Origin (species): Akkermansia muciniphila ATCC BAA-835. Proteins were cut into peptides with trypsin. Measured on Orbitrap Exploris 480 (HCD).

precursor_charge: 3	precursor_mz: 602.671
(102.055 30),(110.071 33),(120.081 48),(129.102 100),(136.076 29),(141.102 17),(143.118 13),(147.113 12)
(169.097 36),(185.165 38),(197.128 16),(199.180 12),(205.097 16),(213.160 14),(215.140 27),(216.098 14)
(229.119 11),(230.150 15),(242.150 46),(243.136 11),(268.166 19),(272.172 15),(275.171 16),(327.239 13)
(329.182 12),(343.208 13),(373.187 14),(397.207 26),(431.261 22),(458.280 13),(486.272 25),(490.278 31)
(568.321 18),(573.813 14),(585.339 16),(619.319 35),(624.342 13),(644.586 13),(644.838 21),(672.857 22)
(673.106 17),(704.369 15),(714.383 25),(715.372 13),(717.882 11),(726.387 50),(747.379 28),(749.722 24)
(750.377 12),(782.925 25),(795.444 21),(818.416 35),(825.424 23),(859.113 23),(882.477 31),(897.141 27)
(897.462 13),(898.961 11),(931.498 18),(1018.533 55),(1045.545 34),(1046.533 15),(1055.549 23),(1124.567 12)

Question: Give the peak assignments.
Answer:
1018.533 → y(9)+
726.387 → y(13)++
120.081 → imm. F
242.150 → b(3)+
619.319 → y(5)+
818.416 → y(7)+
490.278 → y(4)+
102.055 → imm. E
747.379 → y(6)+
782.925 → y(14)++
931.498 → y(8)+
585.339 → b(12)-H2O++
272.172 → y(2)+
573.813 → y(10)++
624.342 → y(11)++
343.208 → y(3)+

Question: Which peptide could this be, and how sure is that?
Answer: AGLIGFTKSLAQEFAPR
Confidence: 99%

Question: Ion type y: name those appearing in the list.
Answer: y2, y3, y4, y5, y6, y7, y8, y9, y10, y11, y13 and y14.